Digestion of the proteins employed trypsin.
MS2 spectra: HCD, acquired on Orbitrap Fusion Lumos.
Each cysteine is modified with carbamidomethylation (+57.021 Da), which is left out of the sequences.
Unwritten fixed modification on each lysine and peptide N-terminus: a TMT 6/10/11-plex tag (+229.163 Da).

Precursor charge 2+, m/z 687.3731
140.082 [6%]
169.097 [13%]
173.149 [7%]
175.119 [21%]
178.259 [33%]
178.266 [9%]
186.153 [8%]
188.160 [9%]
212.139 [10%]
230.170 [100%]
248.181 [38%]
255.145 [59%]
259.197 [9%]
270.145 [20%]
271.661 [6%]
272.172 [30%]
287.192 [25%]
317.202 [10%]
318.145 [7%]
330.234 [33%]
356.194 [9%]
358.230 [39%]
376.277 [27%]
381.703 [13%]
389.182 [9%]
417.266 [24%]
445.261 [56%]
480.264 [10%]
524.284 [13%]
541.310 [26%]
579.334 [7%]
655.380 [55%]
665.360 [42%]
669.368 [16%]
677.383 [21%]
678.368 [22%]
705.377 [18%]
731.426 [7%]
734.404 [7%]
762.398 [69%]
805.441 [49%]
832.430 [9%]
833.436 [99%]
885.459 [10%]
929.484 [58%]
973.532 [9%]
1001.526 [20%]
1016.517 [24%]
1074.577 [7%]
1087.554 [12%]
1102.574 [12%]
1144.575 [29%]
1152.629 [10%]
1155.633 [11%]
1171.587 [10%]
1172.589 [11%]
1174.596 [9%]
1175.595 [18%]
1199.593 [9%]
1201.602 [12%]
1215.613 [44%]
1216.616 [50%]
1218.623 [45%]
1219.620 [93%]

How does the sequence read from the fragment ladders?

For the precursor at m/z 687.3731 in charge state 2+, the neutral mass is 1372.732 Da.

Here is the y series, read from the C-terminus and starting from water plus a proton (19.018):
y1 175.119: +156.101 = R
y2 272.172: +97.053 = P
y? 541.310: +269.138 = residues not identified by this step
y? 669.368: +128.058 = a gap consistent with Q, or A + G
y? 832.430: +163.062 = Y
y? 929.484: +97.054 = P
y? 1016.517: +87.033 = S
y? 1087.554: +71.037 = A
Remainder from the last y ion to MH+: 286.18 = G with the terminal +229.16

b ladder as read from the N-terminus, with a proton (1.007) as the base:
b1 287.192: +286.185 = G with the terminal +229.16
b2 358.230: +71.038 = A
b3 445.261: +87.031 = S
b5 705.377: +260.116 = a gap consistent with L/I + M(+15.99), or P + Y
b6 762.398: +57.021 = G
b7 833.436: +71.038 = A
b9 1001.526: +168.090 = a gap consistent with A + P
b10 1102.574: +101.048 = T
Delta mass, final b ion to full peptide (MH+ minus water): 253.15 = a gap consistent with P + R

Together the steps give GASPYGA<gap 168.090>TPR, with each open stretch written as its mass.

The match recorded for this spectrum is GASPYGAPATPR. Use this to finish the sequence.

Gap 168.090 -> PA (168.090)
The peptide's calculated mass is 1372.730 Da.

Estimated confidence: 99%
Fragment ions:
| m/z | ion |
|---|---|
| 175.119 | y(1) |
| 272.172 | y(2) |
| 541.310 | y(5) |
| 669.368 | y(7) |
| 832.430 | y(8) |
| 929.484 | y(9) |
| 1016.517 | y(10) |
| 1087.554 | y(11) |
| 287.192 | b(1) |
| 358.230 | b(2) |
| 445.261 | b(3) |
| 705.377 | b(5) |
| 762.398 | b(6) |
| 833.436 | b(7) |
| 1001.526 | b(9) |
| 1102.574 | b(10) |
| 255.145 | y(2)-NH3 |
| 356.194 | y(3)-NH3 |
| 524.284 | y(5)-NH3 |
| 259.197 | a(1) |
| 330.234 | a(2) |
| 417.266 | a(3) |
| 677.383 | a(5) |
| 734.404 | a(6) |
| 805.441 | a(7) |
| 973.532 | a(9) |
| 1074.577 | a(10) |
| 678.368 | parent-H2O(2+) |
| 169.097 | internal-AP |
| 270.145 | internal-PAT |
| 318.145 | internal-PYG |
| 389.182 | internal-PYGA |
| 230.170 | tag ion |